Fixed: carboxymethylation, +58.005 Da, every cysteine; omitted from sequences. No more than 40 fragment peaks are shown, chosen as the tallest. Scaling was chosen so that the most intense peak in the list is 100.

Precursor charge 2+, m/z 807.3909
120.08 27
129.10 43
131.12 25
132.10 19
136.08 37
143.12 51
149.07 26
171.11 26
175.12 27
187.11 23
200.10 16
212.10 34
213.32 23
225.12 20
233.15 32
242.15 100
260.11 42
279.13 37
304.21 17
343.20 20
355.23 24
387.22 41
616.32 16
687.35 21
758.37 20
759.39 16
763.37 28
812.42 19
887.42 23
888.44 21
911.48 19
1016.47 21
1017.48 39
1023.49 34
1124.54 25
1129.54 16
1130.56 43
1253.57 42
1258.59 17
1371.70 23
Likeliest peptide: AVTGYRDPYTEQTI
How sure: 99%
Formula: C71H108N18O25 | Backbone bonds with an ion: 7 of 13 | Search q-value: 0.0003 | Precursor neutral mass: 1612.767 Da | Termini: one end was not made by the enzyme
Peak labels:
ion	m/z
y1	132.10
immonium Y	136.08
a2	143.12
b2	171.11
y2	233.15
y3-H2O	343.20
b7	763.37
b9	1023.49
b10	1124.54
b11	1253.57

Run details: Organisms in this study: Callithrix jacchus and Mus musculus. Experimental condition: health: normal; time: adult; extract: postsynaptic density fraction. Proteins were proteolysed with trypsin. Fragmentation was carried out by HCD, with Q Exactive HF-X as the instrument.